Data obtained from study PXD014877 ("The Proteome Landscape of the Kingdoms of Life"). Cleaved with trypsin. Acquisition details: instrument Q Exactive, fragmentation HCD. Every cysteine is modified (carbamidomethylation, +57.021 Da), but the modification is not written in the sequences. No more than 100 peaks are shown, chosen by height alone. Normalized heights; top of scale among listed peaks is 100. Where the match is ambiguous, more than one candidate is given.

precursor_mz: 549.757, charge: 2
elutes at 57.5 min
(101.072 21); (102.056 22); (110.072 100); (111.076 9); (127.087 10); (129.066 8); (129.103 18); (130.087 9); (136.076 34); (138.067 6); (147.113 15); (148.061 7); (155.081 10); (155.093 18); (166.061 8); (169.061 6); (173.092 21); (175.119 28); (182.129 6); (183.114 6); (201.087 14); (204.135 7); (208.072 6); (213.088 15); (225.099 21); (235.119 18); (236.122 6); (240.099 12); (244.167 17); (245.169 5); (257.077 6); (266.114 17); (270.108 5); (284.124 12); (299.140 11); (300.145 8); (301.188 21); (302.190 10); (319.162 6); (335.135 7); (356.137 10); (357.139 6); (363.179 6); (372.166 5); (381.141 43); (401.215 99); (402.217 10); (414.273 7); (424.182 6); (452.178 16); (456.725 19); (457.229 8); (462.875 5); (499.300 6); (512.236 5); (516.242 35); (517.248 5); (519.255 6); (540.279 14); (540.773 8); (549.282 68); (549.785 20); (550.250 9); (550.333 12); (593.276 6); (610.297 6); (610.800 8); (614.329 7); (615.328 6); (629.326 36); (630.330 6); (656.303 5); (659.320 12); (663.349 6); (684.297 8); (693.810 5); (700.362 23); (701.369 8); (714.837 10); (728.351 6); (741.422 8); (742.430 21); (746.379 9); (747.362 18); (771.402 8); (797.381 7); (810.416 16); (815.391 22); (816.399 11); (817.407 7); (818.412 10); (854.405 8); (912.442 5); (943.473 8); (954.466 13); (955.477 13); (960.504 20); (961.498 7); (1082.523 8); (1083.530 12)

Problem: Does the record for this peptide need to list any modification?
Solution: Modifications to report: none.

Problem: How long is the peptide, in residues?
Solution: It has 10 residues.

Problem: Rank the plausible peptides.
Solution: EGPDALDPER
Assignment confidence: high

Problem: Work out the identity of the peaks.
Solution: 102.056: a1; 169.061: b2-H2O; 175.119: y1; 266.114: b3-H2O; 270.108: internal-GPD; 284.124: b3; 381.141: b4-H2O; 401.215: y3; 402.217: y3 M+1; 452.178: b5-H2O; 456.725: y8++; 457.229: y8++ M+1; 512.236: internal-PDALD; 516.242: y4; 517.248: y4 M+1; 629.326: y5; 630.330: y5 M+1; 700.362: y6; 701.369: y6 M+1; 797.381: y7-H2O; 815.391: y7; 816.399: y7 M+1; 817.407: y7 M+2; 912.442: y8

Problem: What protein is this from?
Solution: Kinesin-like protein (KIFC1, A0A8V0XHD4, Gallus gallus), residues 402 to 411 (other genes whose proteins hold it: 2).

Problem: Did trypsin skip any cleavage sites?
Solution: No missed cleavages.

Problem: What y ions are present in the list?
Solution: y1, y3, y4, y5, y6, y7 and y8.